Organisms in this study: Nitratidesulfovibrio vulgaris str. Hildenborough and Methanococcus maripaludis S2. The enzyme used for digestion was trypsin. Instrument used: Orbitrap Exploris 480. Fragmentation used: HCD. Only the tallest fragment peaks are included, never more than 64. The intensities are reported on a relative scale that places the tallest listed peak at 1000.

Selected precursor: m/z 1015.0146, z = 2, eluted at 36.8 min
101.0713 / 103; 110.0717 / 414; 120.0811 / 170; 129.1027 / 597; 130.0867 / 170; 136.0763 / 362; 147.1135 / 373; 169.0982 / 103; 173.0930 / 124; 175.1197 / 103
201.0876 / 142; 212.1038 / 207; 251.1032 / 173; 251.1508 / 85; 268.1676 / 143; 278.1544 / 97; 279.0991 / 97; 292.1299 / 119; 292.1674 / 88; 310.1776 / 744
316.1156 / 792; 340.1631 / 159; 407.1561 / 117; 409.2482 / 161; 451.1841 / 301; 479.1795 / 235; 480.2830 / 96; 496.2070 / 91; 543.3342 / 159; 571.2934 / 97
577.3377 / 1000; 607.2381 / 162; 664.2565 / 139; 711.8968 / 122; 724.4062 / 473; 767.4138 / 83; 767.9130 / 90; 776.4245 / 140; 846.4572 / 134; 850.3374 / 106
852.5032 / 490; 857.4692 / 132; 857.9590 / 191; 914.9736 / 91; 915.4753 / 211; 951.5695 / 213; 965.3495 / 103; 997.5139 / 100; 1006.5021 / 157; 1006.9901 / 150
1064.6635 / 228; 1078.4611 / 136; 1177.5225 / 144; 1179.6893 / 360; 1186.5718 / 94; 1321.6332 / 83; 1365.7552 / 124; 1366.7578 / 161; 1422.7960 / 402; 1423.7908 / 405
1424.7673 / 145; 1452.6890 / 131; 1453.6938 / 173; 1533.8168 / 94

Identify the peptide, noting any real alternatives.
AEDYQGWDLVKFPAVYK - 0.99

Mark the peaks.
{"imm(Q)": 101.0713, "imm(F)": 120.0811, "y1-H2O": 129.1027, "y1-NH3": 130.0867, "imm(Y)": 136.0763, "y1": 147.1135, "internal-PA": 169.0982, "a2": 173.0930, "b2": 201.0876, "internal-DY-CO": 251.1032, "internal-PAV": 268.1676, "internal-DY": 279.0991, "internal-YQ": 292.1299, "y2-H2O": 292.1674, "y2": 310.1776, "b3": 316.1156, "internal-DYQ": 407.1561, "y3": 409.2482, "a4": 451.1841, "b4": 479.1795, "y4": 480.2830, "y5": 577.3377, "b5": 607.2381, "b6": 664.2565, "y12++": 711.8968, "y6": 724.4062, "y13-NH3++": 767.4138, "y13-NH3++ isotope": 767.9130, "b7": 850.3374, "y7": 852.5032, "y14++": 857.4692, "y15++": 914.9736, "y8": 951.5695, "precursor-NH3++": 1006.5021, "y9": 1064.6635, "b9": 1078.4611, "b10": 1177.5225, "y10": 1179.6893, "y11": 1365.7552, "y11 isotope": 1366.7578, "y12": 1422.7960, "y12 isotope": 1423.7908, "b12": 1452.6890, "b12 isotope": 1453.6938, "y13-NH3": 1533.8168}

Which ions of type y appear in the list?
y1, y2, y3, y4, y5, y6, y7, y8, y9, y10, y11, y12, y14 and y15.

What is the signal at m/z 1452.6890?
m/z 1452.6890: b12, the first 12 residues (AEDYQGWDLVKF), charge 1+.

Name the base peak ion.
m/z 577.3377, ion y5, the last 5 residues (PAVYK), charge 1+.